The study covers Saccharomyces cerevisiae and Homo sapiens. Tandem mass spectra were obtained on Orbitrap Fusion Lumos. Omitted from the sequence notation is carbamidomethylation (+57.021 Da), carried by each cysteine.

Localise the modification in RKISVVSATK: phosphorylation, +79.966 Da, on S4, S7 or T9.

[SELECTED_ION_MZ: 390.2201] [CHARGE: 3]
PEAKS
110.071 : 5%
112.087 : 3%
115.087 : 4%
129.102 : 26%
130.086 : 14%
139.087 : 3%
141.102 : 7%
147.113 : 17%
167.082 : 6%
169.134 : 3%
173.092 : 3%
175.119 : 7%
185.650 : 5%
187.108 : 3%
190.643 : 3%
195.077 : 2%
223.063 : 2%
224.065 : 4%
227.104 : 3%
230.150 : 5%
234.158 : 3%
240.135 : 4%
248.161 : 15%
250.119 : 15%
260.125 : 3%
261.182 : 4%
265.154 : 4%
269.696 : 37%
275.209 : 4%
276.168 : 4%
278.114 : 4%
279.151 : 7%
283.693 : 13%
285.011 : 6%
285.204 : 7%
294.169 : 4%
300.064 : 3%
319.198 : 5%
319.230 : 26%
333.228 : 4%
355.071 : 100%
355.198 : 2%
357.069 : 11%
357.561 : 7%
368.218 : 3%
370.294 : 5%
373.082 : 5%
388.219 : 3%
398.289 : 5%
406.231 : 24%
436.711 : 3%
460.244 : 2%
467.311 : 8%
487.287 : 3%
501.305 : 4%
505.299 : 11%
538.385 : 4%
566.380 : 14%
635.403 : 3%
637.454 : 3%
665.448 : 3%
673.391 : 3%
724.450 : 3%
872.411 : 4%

RKIS[Phospho]VVSATK, with S4 as the site. A modification at S4 accounts for y4 at 406.231 and y5 at 505.299, whereas one at S7 does not. The assignment to S4 agrees with y2 at 248.161, y4 at 406.231 and y5 at 505.299, while the assignment to T9 does not.

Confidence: 99%
Matched peaks: 129.102 is y1-H2O | 406.231 is y4 | 147.113 is y1 | 248.161 is y2 | 130.086 is y1-NH3 | 566.380 is b5-H3PO4 | 283.693 is b5-H3PO4^2 | 505.299 is y5 | 467.311 is b4-H3PO4 | 357.561 is prec-H3PO4^3 | 285.204 is b2 | 319.198 is y3 | 370.294 is a3 | 230.150 is y2-H2O | 398.289 is b3 | 333.228 is b6-H3PO4^2 | 234.158 is b4-H3PO4^2 | 665.448 is b6-H3PO4 | 673.391 is y7-H3PO4 | 388.219 is y4-H2O | 190.643 is b3-H2O^2 | 112.087 is Imm-R-NH3 | 260.125 is int SAT | 487.287 is y5-H2O